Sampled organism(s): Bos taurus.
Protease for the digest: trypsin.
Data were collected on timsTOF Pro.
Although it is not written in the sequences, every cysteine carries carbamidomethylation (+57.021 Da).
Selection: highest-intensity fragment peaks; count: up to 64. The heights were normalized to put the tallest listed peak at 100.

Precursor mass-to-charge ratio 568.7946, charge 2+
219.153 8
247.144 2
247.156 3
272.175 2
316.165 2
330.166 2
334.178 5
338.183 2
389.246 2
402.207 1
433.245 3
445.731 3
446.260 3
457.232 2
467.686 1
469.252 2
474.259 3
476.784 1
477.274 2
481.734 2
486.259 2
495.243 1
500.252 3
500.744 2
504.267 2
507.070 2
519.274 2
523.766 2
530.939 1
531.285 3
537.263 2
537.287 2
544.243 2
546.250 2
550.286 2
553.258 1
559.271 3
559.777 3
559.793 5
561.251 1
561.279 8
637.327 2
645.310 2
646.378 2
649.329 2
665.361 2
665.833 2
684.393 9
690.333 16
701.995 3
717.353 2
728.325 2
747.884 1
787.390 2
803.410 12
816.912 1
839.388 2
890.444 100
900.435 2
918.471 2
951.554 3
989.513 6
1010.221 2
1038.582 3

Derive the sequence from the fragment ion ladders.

For precursor m/z 568.7946 and charge 2+: neutral mass 1135.575 Da.

y ladder from the C-terminus, baseline water + proton = 19.018:
y ion 446.260: +427.242 = a gap (residues unknown)
y ion 561.279: +115.019 = D
y ion 690.333: +129.054 = E
y ion 803.410: +113.077 = L/I
y ion 890.444: +87.034 = S
y ion 989.513: +99.069 = V
From: last y ion; to: whole peptide (MH+); difference: 147.07 = F

The b-ion series, read from the N-terminus, with a start of 1.007 (one proton):
b2 247.144: +246.137 = a gap that fits F + V (order open)
b3 334.178: +87.034 = S

So far the sequence reads FVSLED(427.242 Da), with masses in place of the unread parts. L is written for L/I.

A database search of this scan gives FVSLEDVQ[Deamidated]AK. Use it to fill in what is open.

The gap of 427.242 is VQ[Deamidated]AK, calculated 427.243.
Calculated mass 1135.576 Da; observed 1135.575 Da.

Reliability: probable, 85%
Interpreted peaks:
y4 446.260
y5 561.279
y6 690.333
y7 803.410
y7 2+ 402.207
y8 890.444
y8 2+ 445.731
y9 989.513
b2 247.144
b3 334.178
y3-NH3 330.166
y9-H2O 2+ 486.259
b3-H2O 316.165
a2 219.153
p-H2O 2+ 559.793
internal LEDV 457.232